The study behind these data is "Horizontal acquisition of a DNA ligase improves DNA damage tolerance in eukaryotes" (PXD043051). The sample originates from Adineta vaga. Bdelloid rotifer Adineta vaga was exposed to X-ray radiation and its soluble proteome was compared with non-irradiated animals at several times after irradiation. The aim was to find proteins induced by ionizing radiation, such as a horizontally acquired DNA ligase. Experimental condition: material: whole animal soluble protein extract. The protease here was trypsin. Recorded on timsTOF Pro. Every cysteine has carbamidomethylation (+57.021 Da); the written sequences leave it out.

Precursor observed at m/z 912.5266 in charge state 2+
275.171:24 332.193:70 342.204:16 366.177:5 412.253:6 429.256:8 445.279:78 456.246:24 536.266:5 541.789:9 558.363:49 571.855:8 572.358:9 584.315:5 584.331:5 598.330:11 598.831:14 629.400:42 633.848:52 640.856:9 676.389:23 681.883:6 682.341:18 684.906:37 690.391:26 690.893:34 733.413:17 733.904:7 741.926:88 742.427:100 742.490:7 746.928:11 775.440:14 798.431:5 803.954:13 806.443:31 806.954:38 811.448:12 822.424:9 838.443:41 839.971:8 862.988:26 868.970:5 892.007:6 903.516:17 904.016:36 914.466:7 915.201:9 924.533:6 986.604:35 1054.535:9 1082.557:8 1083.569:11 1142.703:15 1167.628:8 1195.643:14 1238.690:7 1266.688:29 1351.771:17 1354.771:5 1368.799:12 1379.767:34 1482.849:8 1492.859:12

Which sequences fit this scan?
VLENPERPFLAILGGAK
Chance of being right: 99%

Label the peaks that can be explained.
y3+ 275.171, y4+ 332.193, b3+ 342.204, y5+ 445.279, b4+ 456.246, b5-NH3+ 536.266, b9++ 541.789, y6+ 558.363, y11++ 571.855, y11++ iso1 572.358, b10++ 598.330, b10++ iso1 598.831, y7+ 629.400, b11++ 633.848, y13-NH3++ 676.389, b12-NH3++ 681.883, b6+ 682.341, y13++ 684.906, b12++ 690.391, b12++ iso1 690.893, y14-NH3++ 733.413, y14++ 741.926, y14++ iso1 742.427, y8+ 742.490, b13++ 746.928, b14++ 775.440, b15++ 803.954, y15++ 806.443, b7+ 838.443, y16++ 862.988, parent-H2O++ 903.516, parent-NH3++ 904.016, y10+ 986.604, b9+ 1082.557, y11+ 1142.703, b10+ 1195.643, a11+ 1238.690, b11+ 1266.688, y13-NH3+ 1351.771, y13+ 1368.799, b12+ 1379.767, y14+ 1482.849, b13+ 1492.859

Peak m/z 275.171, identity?
The peak at m/z 275.171 is assigned to y3+, which represents the last 3 residues (GAK), charge 1+.